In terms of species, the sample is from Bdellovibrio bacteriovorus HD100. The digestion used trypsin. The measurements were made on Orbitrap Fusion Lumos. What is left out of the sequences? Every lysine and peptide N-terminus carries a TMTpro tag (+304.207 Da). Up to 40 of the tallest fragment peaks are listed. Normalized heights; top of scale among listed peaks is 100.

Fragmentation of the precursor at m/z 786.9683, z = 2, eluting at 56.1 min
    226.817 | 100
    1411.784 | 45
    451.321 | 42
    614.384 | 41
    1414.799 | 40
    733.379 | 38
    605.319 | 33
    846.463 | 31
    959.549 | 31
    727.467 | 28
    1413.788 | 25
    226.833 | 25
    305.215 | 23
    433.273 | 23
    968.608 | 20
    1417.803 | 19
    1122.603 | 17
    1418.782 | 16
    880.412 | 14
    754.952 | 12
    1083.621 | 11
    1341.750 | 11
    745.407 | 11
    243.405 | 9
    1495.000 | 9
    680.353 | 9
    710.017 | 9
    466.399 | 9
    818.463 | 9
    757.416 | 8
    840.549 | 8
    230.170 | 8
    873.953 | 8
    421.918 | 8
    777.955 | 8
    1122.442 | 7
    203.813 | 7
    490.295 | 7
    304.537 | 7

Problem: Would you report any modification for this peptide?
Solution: The answer is no.

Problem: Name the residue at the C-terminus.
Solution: K, lysine.

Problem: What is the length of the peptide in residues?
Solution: Its length is 8 residues.

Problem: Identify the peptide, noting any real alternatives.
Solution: QGDQIIYK, 0.99

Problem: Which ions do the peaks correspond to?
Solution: 451.321 is y1 +K, 614.384 is y2 +Y, 727.467 is y3 +I, 840.549 is y4 +I, 968.608 is y5 +Q, 433.273 is b1 +Q, 490.295 is b2 +G, 605.319 is b3 +D, 733.379 is b4 +Q, 846.463 is b5 +I, 959.549 is b6 +I, 1122.603 is b7 +Y, 818.463 is a5, 777.955 is precursor-H2O++, 305.215 is whole tag